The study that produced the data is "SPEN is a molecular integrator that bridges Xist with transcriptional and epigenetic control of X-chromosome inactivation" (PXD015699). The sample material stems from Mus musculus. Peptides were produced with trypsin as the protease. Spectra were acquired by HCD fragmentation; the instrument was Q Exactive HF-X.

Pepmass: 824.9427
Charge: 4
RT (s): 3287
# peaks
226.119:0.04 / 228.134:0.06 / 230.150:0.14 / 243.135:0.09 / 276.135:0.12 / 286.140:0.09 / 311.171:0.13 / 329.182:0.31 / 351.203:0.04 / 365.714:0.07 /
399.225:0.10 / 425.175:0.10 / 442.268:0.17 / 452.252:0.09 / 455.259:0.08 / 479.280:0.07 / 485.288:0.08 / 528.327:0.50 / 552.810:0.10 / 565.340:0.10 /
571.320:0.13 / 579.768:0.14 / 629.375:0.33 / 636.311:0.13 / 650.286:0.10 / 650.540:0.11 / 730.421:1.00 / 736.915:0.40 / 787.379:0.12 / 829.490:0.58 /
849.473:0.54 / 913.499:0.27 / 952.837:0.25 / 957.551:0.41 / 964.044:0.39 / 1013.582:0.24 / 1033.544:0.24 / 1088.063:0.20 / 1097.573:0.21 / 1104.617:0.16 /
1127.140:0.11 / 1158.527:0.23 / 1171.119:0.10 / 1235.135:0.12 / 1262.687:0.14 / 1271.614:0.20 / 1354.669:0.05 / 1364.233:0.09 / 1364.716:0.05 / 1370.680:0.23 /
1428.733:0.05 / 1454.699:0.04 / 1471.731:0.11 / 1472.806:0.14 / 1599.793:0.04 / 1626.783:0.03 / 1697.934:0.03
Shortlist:
1. AKEIESEEQNLVTKGPAPLGTFQVTTPQRK (confidence 99%)
Modifications: none; Chemical formula: C144H238N40O48; Monoisotopic mass: 3295.7412 Da; Bonds covered: 17 of 29; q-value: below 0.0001; From protein: Delta(14)-sterol reductase LBR (Lbr, Q3U9G9); Taxon: Mus musculus; Precursor neutral mass: 3295.742 Da
Annotation: PQ internal at 226.119; NL internal at 228.134; TK internal at 230.150; EI internal at 243.135; FQ internal at 276.135; b3-H2O at 311.171; b3 at 329.182; y6++ at 365.714; VTTP internal at 399.225; b4 at 442.268; QNLV internal at 455.259; y8++ at 479.280; y4 at 528.327; y9++ at 552.810; b10++ at 579.768; y5 at 629.375; b11++ at 636.311; y6 at 730.421; y13++ at 736.915; b7 at 787.379; y7 at 829.490; y16++ at 849.473; y8 at 957.551; y18++ at 964.044; y19++ at 1013.582; b21-H2O++ at 1088.063; y9 at 1104.617; y21++ at 1127.140; b10 at 1158.527; y11 at 1262.687; b11 at 1271.614; b12 at 1370.680; b13-NH3 at 1454.699; b13 at 1471.731; y16 at 1697.934